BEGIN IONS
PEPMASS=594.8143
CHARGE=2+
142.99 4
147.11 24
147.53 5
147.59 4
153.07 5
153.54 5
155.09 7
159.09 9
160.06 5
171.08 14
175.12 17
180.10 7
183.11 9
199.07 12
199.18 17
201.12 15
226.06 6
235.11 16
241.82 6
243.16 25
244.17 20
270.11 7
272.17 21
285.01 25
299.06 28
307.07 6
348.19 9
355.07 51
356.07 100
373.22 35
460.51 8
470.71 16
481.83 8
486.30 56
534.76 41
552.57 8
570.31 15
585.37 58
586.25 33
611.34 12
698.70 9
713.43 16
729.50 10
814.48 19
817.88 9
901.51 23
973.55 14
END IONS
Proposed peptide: ESASTQVITPR
Certainty: near certain
Other possibilities: none found
Mods: none; Formula: C49H85N15O19; Calculated mass: 1187.6146 Da; Error: -0.5 ppm; Matched intensity: 30%; Cleavages seen: 8 of 10; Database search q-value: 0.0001; Protein match: Bromodomain PHD finger transcription factor (Bptf, A2A654); Order not shown by the fragments: E1-A3
Peaks accounted for: 585.37 -> y5 | 486.30 -> y4 | 373.22 -> y3 | 901.51 -> y8 | 272.17 -> y2 | 814.48 -> y7 | 175.12 -> y1 | 713.43 -> y6 | 199.07 -> b2-H2O | 270.11 -> b3-H2O

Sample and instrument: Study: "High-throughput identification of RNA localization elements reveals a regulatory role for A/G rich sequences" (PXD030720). Source organism: Mus musculus. Conditions of this sample: material: RNA pull-down eluate from differentiated neuronal cell lysate; extract: desthiobiotinylated RNA affinity purification. Proteins were subjected to digestion with trypsin. Data acquired on Q Exactive HF. Note that fragments of known charge are reported as if singly charged.